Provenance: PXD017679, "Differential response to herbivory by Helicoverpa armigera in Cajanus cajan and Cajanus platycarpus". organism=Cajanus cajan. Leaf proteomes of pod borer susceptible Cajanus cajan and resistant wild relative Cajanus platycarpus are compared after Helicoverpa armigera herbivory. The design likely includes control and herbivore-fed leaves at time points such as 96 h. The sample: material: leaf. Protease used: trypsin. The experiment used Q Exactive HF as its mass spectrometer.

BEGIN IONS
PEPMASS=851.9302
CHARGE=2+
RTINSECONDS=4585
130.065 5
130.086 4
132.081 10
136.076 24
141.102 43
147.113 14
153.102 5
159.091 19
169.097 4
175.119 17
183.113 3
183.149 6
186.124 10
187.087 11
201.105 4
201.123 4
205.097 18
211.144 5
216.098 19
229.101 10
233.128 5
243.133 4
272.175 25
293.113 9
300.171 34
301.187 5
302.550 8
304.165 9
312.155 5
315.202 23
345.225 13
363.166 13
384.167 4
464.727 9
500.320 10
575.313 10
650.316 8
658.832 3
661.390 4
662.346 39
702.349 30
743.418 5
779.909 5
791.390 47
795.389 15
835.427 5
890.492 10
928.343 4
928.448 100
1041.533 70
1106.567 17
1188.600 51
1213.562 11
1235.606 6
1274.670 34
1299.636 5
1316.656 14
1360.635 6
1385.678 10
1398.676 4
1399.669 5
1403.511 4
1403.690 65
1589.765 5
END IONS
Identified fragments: [(175.119, "y1 +R"), (345.225, "y3 +GL"), (575.313, "y5 +TE"), (662.346, "y6 +S"), (791.390, "y7 +E"), (928.448, "y8 +H"), (464.727, "y8²⁺"), (1188.600, "y10 +FL"), (1316.656, "y11 +Q"), (658.832, "y11²⁺"), (1403.690, "y12 +S"), (702.349, "y12²⁺"), (1589.765, "y13 +W"), (795.389, "y13²⁺"), (300.171, "b2 +IW"), (1299.636, "y11-NH3"), (650.316, "y11-NH3²⁺"), (1385.678, "y12-H2O"), (272.175, "a2"), (216.098, "internal SQ"), (363.166, "internal SQF"), (159.091, "Imm-W")]
Proposed peptides: {"IWSQFLHESTEGLR": 0.99}
Mods: none; Chemical formula: C77H115N21O23; Precursor mass error: -1.0 ppm; Intensity explained: 55%; Bond coverage: 10 of 13; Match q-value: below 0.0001; Protein: Aminopeptidase (KK1_040231, A0A151R7C2); Protein positions: 350-363; Precursor neutral mass: 1701.846 Da